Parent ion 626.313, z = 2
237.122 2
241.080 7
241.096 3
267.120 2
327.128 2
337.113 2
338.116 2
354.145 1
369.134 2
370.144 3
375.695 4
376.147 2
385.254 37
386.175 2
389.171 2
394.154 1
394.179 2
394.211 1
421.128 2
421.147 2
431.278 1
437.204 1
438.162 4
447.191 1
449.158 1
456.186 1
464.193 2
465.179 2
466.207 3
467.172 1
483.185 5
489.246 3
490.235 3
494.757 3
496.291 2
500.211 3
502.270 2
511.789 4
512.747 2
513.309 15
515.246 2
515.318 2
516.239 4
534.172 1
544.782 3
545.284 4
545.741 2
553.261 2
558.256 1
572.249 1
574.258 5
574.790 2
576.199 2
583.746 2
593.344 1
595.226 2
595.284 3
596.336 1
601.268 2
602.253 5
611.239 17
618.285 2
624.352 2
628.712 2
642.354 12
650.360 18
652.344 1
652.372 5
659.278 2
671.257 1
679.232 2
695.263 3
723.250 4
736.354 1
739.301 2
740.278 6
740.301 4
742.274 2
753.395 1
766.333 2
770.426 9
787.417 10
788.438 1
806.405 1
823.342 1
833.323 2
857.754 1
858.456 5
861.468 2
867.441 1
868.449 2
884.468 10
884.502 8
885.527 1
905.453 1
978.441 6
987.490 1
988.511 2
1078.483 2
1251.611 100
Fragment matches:
  593.344 y5+
  650.360 y6+ +G
  787.417 y7+ +H
  394.211 y7++
  858.456 y8+ +A
  987.490 y9+ +E
  544.782 y10++ +T
  394.154 b3+ +YTE
  602.253 b5+ +AH
  659.278 b6+ +G
  978.441 b9+ +YGV
  376.147 b3-H2O+
  447.191 b4-H2O+
  237.122 a2+
  574.258 a5+
  1251.611 prec+
  545.284 y10++ isotope
Peptide matches:
* YTEAHGYGVVR [90%]
PTMs: none; Molecular formula: C56H82N16O17; Matched intensity: 38%; Organism: Flavobacterium johnsoniae; Observed mass: 1250.611 Da; Residues whose order the peaks leave open: Y7-V9, V10-R11

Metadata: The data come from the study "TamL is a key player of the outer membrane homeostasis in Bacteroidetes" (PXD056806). Material from Flavobacterium johnsoniae was analysed. Sample conditions: medium: CYE medium. The peptides result from digestion with trypsin. Measured on timsTOF Pro.